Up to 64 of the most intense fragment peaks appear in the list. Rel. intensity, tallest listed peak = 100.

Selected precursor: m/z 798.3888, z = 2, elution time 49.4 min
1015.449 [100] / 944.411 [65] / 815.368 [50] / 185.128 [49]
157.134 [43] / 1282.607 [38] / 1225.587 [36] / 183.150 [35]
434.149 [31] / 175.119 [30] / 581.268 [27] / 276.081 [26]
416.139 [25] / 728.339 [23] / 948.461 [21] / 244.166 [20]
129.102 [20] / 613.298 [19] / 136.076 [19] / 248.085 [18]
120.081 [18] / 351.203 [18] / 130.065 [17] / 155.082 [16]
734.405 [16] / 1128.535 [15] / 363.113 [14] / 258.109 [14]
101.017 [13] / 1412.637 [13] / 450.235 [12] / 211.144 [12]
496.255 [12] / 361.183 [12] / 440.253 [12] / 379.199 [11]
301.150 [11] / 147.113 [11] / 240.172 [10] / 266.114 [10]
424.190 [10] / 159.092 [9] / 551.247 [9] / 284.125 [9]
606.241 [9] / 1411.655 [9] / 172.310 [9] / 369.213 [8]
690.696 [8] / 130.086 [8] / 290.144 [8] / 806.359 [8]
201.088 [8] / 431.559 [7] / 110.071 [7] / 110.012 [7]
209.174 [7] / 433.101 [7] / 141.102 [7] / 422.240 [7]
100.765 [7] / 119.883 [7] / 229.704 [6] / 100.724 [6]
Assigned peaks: 120.081: imm F, 136.076: imm Y, 155.082: internal GP, 157.134: a(2), 175.119: y(1), 183.150: internal PI-CO, 185.128: b(2), 201.088: internal AE, 211.144: internal PI, 258.109: internal AEG, 266.114: internal EGP-H2O, 284.125: internal EGP, 290.144: y(2), 361.183: y(3), 450.235: b(5)-H2O, 581.268: y(5), 613.298: y(11) 2+, 728.339: y(6), 815.368: y(7), 944.411: y(8), 1015.449: y(9), 1128.535: y(10), 1225.587: y(11), 1282.607: y(12), 1411.655: y(13)
Sequence: LAEGPIAESFGYADR, confident, 99%
Modified residues: none
Calculated mass: 1594.7627 Da
Error: +0.2 ppm
Explained intensity: 59%
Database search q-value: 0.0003
From protein: Broad-specificity linear acyl-CoA dehydrogenase FadE5 (fadE15, O53158)
Position in protein: 48-62
Organism: Mycobacterium tuberculosis
Residues the ladder does not order: L1-A2, G11-Y12

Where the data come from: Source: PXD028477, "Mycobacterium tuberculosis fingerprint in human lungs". Species listed for the study: Homo sapiens and Mycobacterium tuberculosis H37Rv. EBC lyophilised; 35 µg protein in 5% SDS, TCEP/chloroacetamide, S-Trap trypsin digestion; nanoLC C18 50 cm, 60 min gradient, Q Exactive HF-X DDA top12 HCD; Mascot search against human and M. tuberculosis H37Rv. Sample conditions: material: exhaled breath condensate; extract: total protein, trypsin digest. Digested with trypsin. Spectra were acquired on Q Exactive HF-X.